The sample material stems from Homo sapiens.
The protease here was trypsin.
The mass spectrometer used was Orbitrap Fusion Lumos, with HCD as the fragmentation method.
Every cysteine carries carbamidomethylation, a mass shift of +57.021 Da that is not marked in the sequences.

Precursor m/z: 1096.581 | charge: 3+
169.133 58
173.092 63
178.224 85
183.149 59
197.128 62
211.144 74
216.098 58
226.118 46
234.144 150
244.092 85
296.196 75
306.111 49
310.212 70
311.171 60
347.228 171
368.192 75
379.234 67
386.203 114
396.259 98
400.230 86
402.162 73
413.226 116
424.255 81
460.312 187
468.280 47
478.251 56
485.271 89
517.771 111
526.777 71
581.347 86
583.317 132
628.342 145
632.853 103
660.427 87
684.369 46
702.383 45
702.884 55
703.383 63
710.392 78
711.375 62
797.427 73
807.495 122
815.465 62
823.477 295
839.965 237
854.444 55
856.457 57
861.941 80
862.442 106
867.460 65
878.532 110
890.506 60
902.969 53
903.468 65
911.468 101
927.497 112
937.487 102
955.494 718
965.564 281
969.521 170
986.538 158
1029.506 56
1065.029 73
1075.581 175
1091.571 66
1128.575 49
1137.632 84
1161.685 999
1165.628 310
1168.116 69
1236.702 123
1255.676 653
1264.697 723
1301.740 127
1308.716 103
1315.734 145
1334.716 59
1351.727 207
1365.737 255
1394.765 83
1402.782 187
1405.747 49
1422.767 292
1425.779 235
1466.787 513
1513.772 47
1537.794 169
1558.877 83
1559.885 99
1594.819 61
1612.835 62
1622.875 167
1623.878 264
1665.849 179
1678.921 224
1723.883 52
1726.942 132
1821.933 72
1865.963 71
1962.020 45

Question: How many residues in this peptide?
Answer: 33 residues in total.

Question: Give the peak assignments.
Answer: y2 +SK 234.144, y3 +L 347.228, y4 +I 460.312, y6 +TV 660.427, y7 +F 807.495, y8 +A 878.532, y9 +S 965.564, y11 +PV 1161.685, y11++ 581.347, y12 +M[+15.9949] 1308.716, y13 +G 1365.737, y14 +T 1466.787, y16 +GV 1622.875, y18 +N[+0.9840]Q 1865.963, b4 413.226, b7 +PSL 710.392, b8 +S 797.427, b9 +G 854.444, b10 +T 955.494, b10++ 478.251, b11++ +P 526.777, b12 +L 1165.628, b12++ 583.317, b13 +V 1264.697, b13++ 632.853, b14 +S 1351.727, b15 +A 1422.767, b16 +N[+0.9840] 1537.794, b17 +Q 1665.849, b18++ +G 861.941, b19 +V 1821.933, b19++ 911.468, y13-CH4SO 1301.740, y14-CH4SO 1402.782, y16-CH4SO 1558.877, y17-NH3++ 867.460, b10-H2O 937.487, b11-H2O++ 517.771, b15-NH3 1405.747, b15-H2O++ 702.884, b19-NH3++ 902.969, a10 927.497, a12 1137.632, a13 1236.702, a15 1394.765, int PV-CO 169.133, int PL-CO 183.149, int PV 197.128, int PL 211.144, int N[+0.9840]Q-CO 216.098, int N[+0.9840]Q 244.092, int TGM[+15.9949] 306.111, int PLV 310.212, int QGVT 386.203, int SAN[+0.9840]Q 402.162, int PLVSA 468.280, b15-H2O++ M+1 703.383, b18++ M+1 862.442, b19-NH3++ M+1 903.468, y16-CH4SO M+1 1559.885, y16 M+1 1623.878

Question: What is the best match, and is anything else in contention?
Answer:
1. AGQRPSLSGTPLVSAN[+0.9840]QGVTGM[+15.9949]PVSAFTVILSK (prob. 90%)
2. AGQRPSLSGTPLVSANQ[+0.9840]GVTGM[+15.9949]PVSAFTVILSK (prob. 10%)

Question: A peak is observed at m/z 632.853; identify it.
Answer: The peak at m/z 632.853 comes from b13++, that is, the first 13 residues (AGQRPSLSGTPLV), charge 2+.

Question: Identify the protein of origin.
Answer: Collagen alpha-1(X) chain (COL10A1, Q03692), residues 528 to 560.